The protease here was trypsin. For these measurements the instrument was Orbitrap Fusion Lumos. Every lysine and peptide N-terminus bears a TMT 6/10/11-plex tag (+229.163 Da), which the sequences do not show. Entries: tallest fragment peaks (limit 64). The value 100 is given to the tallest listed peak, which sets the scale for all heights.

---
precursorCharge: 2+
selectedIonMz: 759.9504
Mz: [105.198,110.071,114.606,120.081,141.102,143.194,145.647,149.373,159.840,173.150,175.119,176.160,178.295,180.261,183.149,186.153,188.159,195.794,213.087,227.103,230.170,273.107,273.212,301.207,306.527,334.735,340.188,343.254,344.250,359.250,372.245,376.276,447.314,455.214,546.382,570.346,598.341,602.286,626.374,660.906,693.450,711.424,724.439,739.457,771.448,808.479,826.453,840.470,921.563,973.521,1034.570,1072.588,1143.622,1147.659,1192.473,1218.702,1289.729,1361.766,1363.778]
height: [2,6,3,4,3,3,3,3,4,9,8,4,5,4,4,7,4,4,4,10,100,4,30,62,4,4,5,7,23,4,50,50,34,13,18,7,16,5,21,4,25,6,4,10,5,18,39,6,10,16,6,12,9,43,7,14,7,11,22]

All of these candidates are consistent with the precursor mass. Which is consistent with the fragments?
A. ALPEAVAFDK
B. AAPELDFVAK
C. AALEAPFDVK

The answer is B, AAPELDFVAK. Matched b and y ion counts: 6 for A, 16 for B and 7 for C.

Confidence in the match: secure, 99%
Peaks accounted for: y1 = 376.276; y2 = 447.314; y3 = 546.382; y4 = 693.450; y5 = 808.479; y6 = 921.563; y8 = 1147.659; y9 = 1218.702; b1 = 301.207; b2 = 372.245; b4 = 598.341; b5 = 711.424; b6 = 826.453; b7 = 973.521; b8 = 1072.588; b9 = 1143.622; y1-NH3 = 359.250; a1 = 273.212; a2 = 344.250; a4 = 570.346; internal PE = 227.103; internal PEL = 340.188; internal PELD = 455.214; internal PELDF = 602.286; imm. F = 120.081; tag ion = 230.170